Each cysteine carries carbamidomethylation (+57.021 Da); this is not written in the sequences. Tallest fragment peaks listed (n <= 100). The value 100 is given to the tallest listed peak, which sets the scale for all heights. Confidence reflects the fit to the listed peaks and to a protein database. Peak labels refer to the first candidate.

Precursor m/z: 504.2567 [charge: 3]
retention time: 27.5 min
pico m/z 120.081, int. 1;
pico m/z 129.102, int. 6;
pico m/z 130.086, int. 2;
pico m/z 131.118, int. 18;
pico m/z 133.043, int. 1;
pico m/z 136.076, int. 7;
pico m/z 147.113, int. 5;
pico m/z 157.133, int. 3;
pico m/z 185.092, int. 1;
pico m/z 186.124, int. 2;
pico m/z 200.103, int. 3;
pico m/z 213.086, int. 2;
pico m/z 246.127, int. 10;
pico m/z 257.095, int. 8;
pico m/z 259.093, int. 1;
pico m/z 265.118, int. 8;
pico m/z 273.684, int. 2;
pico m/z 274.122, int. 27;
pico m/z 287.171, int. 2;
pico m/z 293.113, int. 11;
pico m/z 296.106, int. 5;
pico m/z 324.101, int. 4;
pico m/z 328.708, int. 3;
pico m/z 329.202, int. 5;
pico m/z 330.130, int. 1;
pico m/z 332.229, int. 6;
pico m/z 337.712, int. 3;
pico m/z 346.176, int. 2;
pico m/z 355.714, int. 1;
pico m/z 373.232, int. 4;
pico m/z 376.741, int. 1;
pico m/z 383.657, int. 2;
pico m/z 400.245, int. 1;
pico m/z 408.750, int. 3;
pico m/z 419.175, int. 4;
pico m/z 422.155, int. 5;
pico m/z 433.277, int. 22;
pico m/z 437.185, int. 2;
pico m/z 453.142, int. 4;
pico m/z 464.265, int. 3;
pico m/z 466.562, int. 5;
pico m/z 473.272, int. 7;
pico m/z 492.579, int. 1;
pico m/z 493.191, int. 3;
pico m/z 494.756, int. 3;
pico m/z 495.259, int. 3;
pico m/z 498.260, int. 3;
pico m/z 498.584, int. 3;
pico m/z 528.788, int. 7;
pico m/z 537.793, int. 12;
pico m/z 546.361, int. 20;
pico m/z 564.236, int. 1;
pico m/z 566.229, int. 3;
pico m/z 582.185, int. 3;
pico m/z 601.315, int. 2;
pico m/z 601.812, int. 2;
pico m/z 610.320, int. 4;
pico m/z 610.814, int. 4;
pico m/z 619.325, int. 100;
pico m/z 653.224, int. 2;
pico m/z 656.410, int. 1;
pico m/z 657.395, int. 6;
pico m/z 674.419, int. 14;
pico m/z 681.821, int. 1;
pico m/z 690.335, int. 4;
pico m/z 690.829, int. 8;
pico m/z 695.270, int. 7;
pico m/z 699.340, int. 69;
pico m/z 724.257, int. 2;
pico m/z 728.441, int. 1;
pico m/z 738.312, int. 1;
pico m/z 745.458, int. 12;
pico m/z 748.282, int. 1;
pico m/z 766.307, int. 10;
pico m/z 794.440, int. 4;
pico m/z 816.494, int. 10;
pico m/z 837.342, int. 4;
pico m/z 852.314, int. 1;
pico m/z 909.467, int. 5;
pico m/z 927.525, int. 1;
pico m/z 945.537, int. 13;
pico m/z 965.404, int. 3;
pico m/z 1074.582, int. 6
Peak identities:
129.102: y1-H2O
130.086: y1-NH3
133.043: imm C(cam)
136.076: imm Y
147.113: y1
186.124: internal GK
200.103: internal AQ
246.127: a2
259.093: internal EE
265.118: internal YE-CO
273.684: y5²⁺
274.122: b2
287.171: internal TGK
293.113: internal YE
296.106: internal CY-CO
324.101: internal CY
328.708: y6-H2O²⁺
329.202: y6-NH3²⁺
330.130: internal EEA
332.229: y3
337.712: y6²⁺
373.232: y7²⁺
408.750: y8²⁺
419.175: b3-H2O
422.155: internal YEE
433.277: y4
437.185: b3
453.142: internal CYE
464.265: y9-H2O²⁺
466.562: y12³⁺
473.272: y9²⁺
493.191: internal YEEA
498.584: p-NH3³⁺
528.788: y10-H2O²⁺
537.793: y10²⁺
546.361: y5
566.229: b4
582.185: internal CYEE
610.320: y11-H2O²⁺
610.814: y11-NH3²⁺
619.325: y11²⁺
656.410: y6-H2O
657.395: y6-NH3
674.419: y6
690.335: y12-H2O²⁺
690.829: y12-NH3²⁺
695.270: b5
699.340: y12²⁺
738.312: a6
745.458: y7
766.307: b6
816.494: y8
837.342: b7
927.525: y9-H2O
945.537: y9
965.404: b8
1074.582: y10
Peptide matches:
- LCYEEAAQITGKK, firm
Calculated mass: 1509.7497 Da
Explained intensity: 87%
Precursor neutral mass: 1509.748 Da

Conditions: The data were collected using HCD fragmentation. The peptides are synthetic standards.